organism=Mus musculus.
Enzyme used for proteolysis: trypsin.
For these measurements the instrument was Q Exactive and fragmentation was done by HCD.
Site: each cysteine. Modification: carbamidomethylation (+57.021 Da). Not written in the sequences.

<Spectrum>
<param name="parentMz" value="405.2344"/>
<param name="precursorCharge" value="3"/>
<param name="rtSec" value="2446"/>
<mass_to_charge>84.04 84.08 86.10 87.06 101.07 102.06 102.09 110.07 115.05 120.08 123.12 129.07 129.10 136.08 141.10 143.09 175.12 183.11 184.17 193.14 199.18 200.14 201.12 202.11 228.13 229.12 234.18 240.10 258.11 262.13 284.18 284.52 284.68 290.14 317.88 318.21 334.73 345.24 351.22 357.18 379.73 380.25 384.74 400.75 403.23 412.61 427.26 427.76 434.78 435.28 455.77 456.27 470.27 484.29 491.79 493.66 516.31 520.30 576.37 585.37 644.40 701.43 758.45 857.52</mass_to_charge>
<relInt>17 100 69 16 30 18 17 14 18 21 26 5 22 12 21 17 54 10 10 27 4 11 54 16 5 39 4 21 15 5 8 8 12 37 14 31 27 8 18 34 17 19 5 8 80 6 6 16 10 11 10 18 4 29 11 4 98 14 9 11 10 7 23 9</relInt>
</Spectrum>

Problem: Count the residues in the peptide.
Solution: Residues: 9.

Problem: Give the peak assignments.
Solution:
imm(E-H2O): 84.04
imm(L/I): 86.10
imm(Q): 101.07
imm(E): 102.06
y1: 175.12
int QV-CO: 200.14
a2: 201.12
int QV: 228.13
b2: 229.12
int EQ-H2O: 240.10
int EQ: 258.11
y2: 290.14
b3: 357.18
y5^2+: 379.73
y3: 403.23
int QVK(gg): 470.27
y7-H2O^2+: 484.29
y4: 516.31
y5: 758.45
y6: 857.52

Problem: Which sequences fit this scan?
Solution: VEQVK(gg)LLDR - 99%

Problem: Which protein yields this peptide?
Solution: Phosphatidylinositol-3,5-bisphosphate 3-phosphatase MTMR6 (Mtmr6, Q8VE11), residues 9 to 17.

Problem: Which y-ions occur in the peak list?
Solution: y1, y2, y3, y4, y5 and y6.